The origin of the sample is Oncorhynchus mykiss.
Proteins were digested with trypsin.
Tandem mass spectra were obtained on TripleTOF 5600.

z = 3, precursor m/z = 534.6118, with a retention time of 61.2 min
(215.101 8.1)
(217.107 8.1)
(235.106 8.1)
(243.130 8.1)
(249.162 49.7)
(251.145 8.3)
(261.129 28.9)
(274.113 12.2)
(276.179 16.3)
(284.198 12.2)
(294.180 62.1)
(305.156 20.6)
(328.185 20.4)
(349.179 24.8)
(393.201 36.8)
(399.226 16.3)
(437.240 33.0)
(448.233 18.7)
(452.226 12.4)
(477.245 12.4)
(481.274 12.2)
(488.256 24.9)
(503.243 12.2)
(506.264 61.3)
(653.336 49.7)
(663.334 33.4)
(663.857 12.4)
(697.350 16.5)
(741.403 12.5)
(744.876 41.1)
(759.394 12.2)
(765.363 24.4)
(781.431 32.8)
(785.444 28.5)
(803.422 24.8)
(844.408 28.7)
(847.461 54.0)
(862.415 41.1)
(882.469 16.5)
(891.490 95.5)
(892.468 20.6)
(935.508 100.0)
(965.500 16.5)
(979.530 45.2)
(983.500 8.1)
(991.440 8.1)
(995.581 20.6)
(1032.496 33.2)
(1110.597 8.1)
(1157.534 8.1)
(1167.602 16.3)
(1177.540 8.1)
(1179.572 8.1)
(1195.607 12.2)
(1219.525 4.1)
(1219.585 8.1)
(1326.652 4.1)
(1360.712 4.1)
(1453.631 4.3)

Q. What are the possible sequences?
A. LYGTGDLTKFPDFK
Posterior probability: 99%

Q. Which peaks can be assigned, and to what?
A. 249.162 (a(2)+), 294.180 (y(2)+), 488.256 (y(4)-H2O+), 506.264 (y(4)+), 653.336 (y(5)+), 663.334 (y(12)++), 744.876 (y(13)++), 781.431 (y(6)+), 882.469 (y(7)+), 1110.597 (y(9)+), 1167.602 (y(10)+)

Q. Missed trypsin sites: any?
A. 1 altogether: after K9.

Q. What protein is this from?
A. ATP synthase peripheral stalk subunit F6, mitochondrial (GSONMT00002454001, A0A060X7T0), residues 98 to 111 (not unique: other genes encoding it, 3).

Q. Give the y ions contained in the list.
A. y2, y4, y5, y6, y7, y9, y10, y12 and y13.